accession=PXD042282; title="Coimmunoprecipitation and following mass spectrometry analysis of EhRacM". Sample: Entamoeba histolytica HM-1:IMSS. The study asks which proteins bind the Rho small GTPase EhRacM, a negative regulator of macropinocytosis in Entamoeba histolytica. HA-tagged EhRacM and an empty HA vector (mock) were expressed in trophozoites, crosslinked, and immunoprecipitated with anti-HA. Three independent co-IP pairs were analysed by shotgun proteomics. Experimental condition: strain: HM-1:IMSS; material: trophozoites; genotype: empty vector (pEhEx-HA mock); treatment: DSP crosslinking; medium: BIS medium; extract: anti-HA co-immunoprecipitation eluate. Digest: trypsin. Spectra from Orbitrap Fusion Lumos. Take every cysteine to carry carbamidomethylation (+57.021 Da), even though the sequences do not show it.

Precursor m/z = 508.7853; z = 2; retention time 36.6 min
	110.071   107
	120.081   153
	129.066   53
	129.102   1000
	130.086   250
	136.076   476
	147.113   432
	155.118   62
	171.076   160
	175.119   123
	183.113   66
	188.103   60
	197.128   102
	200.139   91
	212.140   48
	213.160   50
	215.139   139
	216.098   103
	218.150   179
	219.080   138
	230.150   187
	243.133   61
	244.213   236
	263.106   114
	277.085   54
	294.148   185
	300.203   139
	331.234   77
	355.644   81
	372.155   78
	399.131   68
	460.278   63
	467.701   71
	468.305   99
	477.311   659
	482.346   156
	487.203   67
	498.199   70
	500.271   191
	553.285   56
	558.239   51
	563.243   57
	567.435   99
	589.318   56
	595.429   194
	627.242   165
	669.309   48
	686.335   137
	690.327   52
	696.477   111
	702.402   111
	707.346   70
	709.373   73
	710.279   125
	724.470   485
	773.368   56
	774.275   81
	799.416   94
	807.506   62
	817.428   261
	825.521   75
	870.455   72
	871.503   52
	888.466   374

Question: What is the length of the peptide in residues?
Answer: Residue count: 9.

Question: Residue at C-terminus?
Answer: Lysine, symbol K.

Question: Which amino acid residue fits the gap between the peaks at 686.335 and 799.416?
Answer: The interval measures 113.081 and matches leucine or isoleucine (L/I), residue mass 113.084.

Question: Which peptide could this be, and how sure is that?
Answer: KADLEELAK, firm, 99%

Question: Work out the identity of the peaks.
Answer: 129.102 is y1-H2O | 130.086 is y1-NH3 | 147.113 is y1 | 183.113 is b2-NH3 | 200.139 is b2 | 218.150 is y2 | 331.234 is y3 | 460.278 is y4 | 487.203 is internal DLEE | 500.271 is precursor-NH3²⁺ | 589.318 is y5 | 669.309 is b6-NH3 | 686.335 is b6 | 702.402 is y6 | 799.416 is b7 | 817.428 is y7 | 870.455 is b8 | 888.466 is y8
Probably mixed in: RIIVIEM[Oxidation]K (2+), giving 294.148 is y2 | 482.346 is b4 | 595.429 is b5 | 724.470 is b6 | 871.503 is b7